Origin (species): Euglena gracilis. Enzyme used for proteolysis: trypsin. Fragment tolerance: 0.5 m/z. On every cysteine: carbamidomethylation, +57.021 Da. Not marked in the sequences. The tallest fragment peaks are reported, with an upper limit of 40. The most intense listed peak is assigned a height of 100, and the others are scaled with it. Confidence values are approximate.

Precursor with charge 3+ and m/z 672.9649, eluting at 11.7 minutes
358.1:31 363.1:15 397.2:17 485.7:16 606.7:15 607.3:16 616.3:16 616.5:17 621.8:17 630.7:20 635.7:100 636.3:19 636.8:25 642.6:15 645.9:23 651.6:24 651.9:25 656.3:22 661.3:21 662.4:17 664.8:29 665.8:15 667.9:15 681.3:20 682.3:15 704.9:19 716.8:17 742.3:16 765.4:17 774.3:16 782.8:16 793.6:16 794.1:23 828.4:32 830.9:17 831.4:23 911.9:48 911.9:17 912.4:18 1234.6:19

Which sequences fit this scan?
  GHYLNATAGTCEEM[Oxidation]YKR (0.99)

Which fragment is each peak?
b3 358.1 | y10++ 630.7 | b6 656.3 | y11++ 681.3 | y12++ 716.8 | y5 742.3 | y13++ 774.3 | b8 828.4 | y14++ 830.9 | y15++ 911.9

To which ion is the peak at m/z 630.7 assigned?
Ion y10++ is the peak at m/z 630.7: the last 10 residues (AGTCEEMYKR), charge 2+.

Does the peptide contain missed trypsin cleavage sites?
Yes, 1; the enzyme did not cut after K16.

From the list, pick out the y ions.
y5, y10, y11, y12, y13, y14 and y15.